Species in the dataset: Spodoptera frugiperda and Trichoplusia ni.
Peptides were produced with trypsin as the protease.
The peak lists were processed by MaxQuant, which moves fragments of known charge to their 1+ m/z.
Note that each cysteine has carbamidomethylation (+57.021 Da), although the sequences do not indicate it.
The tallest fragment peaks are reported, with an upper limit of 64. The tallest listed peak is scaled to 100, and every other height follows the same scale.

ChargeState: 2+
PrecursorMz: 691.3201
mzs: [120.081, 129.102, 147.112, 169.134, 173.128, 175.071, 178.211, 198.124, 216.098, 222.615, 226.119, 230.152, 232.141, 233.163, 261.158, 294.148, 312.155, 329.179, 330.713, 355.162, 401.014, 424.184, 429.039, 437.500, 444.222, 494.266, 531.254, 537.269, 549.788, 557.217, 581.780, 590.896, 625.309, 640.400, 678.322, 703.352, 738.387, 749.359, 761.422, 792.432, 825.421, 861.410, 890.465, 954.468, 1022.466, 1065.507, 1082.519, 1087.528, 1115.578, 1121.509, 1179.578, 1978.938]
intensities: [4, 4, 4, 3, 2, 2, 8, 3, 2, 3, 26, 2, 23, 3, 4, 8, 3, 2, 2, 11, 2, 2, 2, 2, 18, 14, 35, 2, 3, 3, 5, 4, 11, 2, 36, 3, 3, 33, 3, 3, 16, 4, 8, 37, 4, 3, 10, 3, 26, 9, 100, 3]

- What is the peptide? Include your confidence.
  1. SDPQESIMSLM[Oxidation]K (prob. 99%)

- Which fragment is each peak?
  m/z 147.11: y1+
m/z 294.15: y2+
m/z 494.27: y4+
m/z 625.31: y5+
m/z 738.39: y6+
m/z 825.42: y7+
m/z 954.47: y8+
m/z 1082.52: y9+
m/z 1179.58: y10+
m/z 557.22: b5+
m/z 129.10: y1-H2O+
m/z 230.15: y2-CH4SO+
m/z 761.42: y7-CH4SO+
m/z 890.47: y8-CH4SO+
m/z 1065.51: y9-NH3+
m/z 1115.58: y10-CH4SO+
m/z 581.78: y10-NH3++
m/z 175.07: a2+
m/z 198.12: PQ-CO internal
m/z 226.12: PQ internal
m/z 355.16: PQE internal

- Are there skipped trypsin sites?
  It has none.